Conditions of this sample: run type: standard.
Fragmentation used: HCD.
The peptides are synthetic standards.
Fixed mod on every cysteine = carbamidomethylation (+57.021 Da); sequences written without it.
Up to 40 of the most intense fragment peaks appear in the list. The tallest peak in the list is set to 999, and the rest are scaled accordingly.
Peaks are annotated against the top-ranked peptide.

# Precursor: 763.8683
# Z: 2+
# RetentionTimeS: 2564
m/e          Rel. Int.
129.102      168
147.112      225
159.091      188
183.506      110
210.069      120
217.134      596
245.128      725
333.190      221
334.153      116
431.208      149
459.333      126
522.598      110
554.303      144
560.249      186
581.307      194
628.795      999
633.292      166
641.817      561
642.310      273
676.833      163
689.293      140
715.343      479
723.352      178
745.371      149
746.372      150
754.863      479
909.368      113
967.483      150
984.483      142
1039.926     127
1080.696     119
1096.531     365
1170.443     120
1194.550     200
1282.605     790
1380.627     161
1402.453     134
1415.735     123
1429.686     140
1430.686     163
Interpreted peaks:
- y1 +K, 147.11
- y2 +W, 333.19
- y4 +TF, 581.31
- y7 +EEK, 967.48
- y8 +E, 1096.53
- y9 +W, 1282.61
- y9++, 641.82
- y10 +F, 1429.69
- y10++, 715.34
- b2 +PF, 245.13
- b3 +W, 431.21
- b4 +E, 560.25
- b5 +E, 689.29
- b9, 1194.55
- b10 +W, 1380.63
- y1-H2O, 129.10
- y9-NH3++, 633.29
- a2, 217.13
- precursor-H2O++, 754.86
- int FW, 334.15
- imm W, 159.09
- y10 isotope, 1430.69
Top candidate: PFWEEEKTFWK [high]
Precursor mass error: -1.4 ppm; Share of listed intensity explained: 66%